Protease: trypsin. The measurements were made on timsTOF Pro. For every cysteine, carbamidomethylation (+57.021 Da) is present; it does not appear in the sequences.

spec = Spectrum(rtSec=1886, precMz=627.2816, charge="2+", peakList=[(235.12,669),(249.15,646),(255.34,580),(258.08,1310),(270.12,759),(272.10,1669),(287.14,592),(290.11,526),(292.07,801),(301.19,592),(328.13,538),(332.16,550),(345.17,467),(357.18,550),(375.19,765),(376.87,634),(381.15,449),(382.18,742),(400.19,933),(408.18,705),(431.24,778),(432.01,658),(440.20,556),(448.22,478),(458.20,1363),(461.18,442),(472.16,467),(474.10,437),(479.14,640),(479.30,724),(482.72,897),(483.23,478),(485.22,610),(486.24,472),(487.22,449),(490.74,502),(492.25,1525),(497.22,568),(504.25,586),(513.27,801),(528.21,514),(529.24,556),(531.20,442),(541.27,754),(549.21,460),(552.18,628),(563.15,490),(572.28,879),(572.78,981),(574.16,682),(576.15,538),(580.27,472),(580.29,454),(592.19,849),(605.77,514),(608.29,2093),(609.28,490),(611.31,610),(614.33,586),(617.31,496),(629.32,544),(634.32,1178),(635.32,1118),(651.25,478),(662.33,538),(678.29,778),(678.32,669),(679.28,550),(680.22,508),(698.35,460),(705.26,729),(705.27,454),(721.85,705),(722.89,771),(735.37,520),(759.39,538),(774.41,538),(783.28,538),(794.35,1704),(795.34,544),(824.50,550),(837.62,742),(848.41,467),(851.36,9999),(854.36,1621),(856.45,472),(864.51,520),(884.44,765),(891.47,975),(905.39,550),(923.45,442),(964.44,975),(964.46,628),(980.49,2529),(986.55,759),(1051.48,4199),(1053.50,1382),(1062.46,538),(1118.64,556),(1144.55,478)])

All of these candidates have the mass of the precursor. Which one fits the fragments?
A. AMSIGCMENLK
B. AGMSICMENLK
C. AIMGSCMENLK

Choice A, AMSIGCMENLK. Matched fragment ions of the b and y series: 6 for A, 2 for B and 2 for C.

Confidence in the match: 99%
Matched peaks: 272.10 [b3-H2O], 290.11 [b3], 332.16 [int MSI], 617.31 [y5-NH3], 634.32 [y5], 794.35 [y6], 851.36 [y7], 964.46 [y8], 1051.48 [y9]